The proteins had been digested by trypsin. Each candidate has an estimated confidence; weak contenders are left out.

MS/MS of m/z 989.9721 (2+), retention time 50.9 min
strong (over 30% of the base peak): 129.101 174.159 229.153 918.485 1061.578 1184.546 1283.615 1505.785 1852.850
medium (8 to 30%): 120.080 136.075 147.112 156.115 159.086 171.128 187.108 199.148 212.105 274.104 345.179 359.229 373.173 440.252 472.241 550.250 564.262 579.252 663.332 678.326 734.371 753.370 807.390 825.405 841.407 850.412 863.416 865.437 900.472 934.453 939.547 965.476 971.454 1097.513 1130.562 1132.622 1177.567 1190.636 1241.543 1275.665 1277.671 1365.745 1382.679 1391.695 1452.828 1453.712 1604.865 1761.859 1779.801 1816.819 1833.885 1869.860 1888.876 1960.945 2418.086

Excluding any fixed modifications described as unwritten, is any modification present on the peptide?
None.

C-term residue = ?
The residue is lysine (K).

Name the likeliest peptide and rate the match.
1. FGYGTAVVSYAEAVSESNK | 99%

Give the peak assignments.
m/z 120.080: imm. F
m/z 129.101: y1-H2O
m/z 136.075: imm. Y
m/z 147.112: y1
m/z 564.262: y5
m/z 579.252: b6-H2O
m/z 663.332: y6
m/z 678.326: b7-H2O
m/z 734.371: y7
m/z 863.416: y8
m/z 934.453: y9
m/z 1097.513: y10
m/z 1184.546: y11
m/z 1283.615: y12
m/z 1382.679: y13
m/z 1453.712: y14

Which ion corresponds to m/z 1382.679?
m/z: 1382.679 | Ion: y13 | Description: the last 13 residues (VVSYAEAVSESNK), charge 1+

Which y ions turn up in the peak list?
y1, y5, y6, y7, y8, y9, y10, y11, y12, y13 and y14.